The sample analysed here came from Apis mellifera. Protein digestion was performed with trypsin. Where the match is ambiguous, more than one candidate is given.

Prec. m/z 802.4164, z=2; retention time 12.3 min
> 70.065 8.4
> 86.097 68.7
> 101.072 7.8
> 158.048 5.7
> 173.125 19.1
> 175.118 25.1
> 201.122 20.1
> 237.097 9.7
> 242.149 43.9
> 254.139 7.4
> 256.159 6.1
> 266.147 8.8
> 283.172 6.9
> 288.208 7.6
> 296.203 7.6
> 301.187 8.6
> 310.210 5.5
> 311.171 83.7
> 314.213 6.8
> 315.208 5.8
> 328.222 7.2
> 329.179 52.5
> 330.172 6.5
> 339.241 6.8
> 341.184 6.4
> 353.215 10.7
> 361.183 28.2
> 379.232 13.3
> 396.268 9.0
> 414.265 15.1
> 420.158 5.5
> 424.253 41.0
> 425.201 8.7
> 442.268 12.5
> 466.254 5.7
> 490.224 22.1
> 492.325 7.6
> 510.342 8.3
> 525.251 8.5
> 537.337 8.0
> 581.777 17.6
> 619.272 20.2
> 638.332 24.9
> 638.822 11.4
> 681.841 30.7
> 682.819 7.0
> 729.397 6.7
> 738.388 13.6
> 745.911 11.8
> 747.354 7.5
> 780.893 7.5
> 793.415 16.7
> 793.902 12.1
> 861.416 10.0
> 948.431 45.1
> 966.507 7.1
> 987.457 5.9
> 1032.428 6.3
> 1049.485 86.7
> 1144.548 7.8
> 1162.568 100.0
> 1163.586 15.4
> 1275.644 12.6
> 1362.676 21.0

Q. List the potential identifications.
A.
1) GALSIITSNKEEADR | 99%

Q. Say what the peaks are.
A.
y10	1162.568
y9	1049.485
b4-H2O	311.171
imm. L/I	86.097
b4	329.179
y8	948.431
b3	242.149
b5-H2O	424.253
y12++	681.841
y3	361.183
y1	175.118
y11++	638.332
y4	490.224
y12	1362.676
y5	619.272
LS internal	201.122
LS-CO internal	173.125
y10++	581.777
precursor-H2O++	793.415
y10 iso1	1163.586
a5	414.265
y13++	738.388
y11	1275.644
b5	442.268
precursor-NH3++	793.902
y7	861.416
a4	301.187
y9++	525.251
b6-H2O	537.337
a2	101.072
y10-H2O	1144.548
y6	747.354
IIT internal	328.222
y13-H2O++	729.397
SNK internal	330.172
y9-NH3	1032.428
IIT-H2O internal	310.210

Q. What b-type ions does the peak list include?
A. b3, b4 and b5.